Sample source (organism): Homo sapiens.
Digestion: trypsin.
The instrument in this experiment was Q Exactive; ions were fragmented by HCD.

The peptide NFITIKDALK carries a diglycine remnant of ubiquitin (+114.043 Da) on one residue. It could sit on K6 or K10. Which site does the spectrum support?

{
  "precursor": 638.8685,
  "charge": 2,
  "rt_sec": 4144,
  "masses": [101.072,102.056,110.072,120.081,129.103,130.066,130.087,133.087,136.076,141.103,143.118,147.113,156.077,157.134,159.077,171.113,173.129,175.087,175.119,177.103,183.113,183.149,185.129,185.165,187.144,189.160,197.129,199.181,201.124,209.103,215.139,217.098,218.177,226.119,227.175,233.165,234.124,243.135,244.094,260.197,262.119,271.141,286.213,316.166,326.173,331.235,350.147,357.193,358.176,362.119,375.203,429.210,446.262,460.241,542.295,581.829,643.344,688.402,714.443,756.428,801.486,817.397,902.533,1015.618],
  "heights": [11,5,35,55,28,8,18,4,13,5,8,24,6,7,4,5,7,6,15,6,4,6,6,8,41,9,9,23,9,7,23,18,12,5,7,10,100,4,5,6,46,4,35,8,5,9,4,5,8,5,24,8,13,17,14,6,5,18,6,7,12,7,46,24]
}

It is K6, and not K10, that fits y1 at 147.113, y3 at 331.235 and y4 at 446.262. Modification site K6, peptide NFITIK(+114.04)DALK.

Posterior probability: 99%
Identified fragments:
147.113  y1
260.197  y2
331.235  y3
446.262  y4
688.402  y5
801.486  y6
902.533  y7
1015.618  y8
262.119  b2
375.203  b3
129.103  y1-H2O
130.087  y1-NH3
357.193  b3-H2O
358.176  b3-NH3
234.124  a2
157.134  int AL-CO
185.129  int AL
187.144  int IT-CO
197.129  int IT-H2O
215.139  int IT
429.210  int K(+114.04)DA
542.295  int IK(+114.04)DA
120.081  immonium F